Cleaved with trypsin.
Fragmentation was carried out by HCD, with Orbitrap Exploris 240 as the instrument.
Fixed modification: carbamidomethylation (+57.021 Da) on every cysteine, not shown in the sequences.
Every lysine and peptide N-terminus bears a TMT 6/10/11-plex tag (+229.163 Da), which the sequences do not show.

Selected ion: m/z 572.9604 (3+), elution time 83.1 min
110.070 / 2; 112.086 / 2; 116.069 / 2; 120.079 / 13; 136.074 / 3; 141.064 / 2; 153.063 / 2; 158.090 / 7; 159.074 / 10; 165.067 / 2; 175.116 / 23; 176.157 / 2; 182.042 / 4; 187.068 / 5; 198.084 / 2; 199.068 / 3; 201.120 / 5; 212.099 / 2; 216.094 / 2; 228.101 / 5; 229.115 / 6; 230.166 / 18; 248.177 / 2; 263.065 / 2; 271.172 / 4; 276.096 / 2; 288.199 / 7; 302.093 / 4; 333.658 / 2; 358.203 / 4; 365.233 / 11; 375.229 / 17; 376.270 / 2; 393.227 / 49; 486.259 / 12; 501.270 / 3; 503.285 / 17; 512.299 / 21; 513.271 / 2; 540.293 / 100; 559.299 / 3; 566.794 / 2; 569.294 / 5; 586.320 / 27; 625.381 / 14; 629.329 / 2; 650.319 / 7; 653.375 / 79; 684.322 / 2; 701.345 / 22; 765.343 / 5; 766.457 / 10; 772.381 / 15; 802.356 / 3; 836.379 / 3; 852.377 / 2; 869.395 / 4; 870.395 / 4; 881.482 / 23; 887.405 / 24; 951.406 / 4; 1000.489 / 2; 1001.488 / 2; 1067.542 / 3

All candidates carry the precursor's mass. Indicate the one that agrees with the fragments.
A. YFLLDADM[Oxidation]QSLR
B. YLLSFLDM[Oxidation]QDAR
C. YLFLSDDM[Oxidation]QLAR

Select A (YFLLDADM[Oxidation]QSLR). b and y ion matches: 14 for A, 2 for B and 5 for C.

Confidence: firm, 99%
Ions assigned: y_1 +R (175.116), y_2 +L (288.199), y_3 +S (375.229), y_4 +Q (503.285), y_5 +M[Oxidation] (650.319), y_6 +D (765.343), y_7 +A (836.379), y_8 +D (951.406), b_1 +Y (393.227), b_2 +F (540.293), b_3 +L (653.375), b_4 +L (766.457), b_5 +D (881.482), b_7 +AD (1067.542), y_1-NH3 (158.090), y_2-NH3 (271.172), y_3-NH3 (358.203), y_4-NH3 (486.259), y_5-CH4SO (586.320), y_6-CH4SO (701.345), y_7-CH4SO (772.381), y_8-CH4SO (887.405), y_9-CH4SO (1000.489), a_1 (365.233), a_2 (512.299), a_3 (625.381), int. DA-CO (159.074), int. DA (187.068), int. QS-H2O (198.084), int. SL (201.120), int. QS (216.094), int. LD (229.115), int. DM[Oxidation] (263.065), int. M[Oxidation]Q (276.096), int. DAD (302.093), imm. R-NH3 (112.086), imm. F (120.079), imm. Y (136.074), intact tag (230.166), y_9-CH4SO+i (1001.488)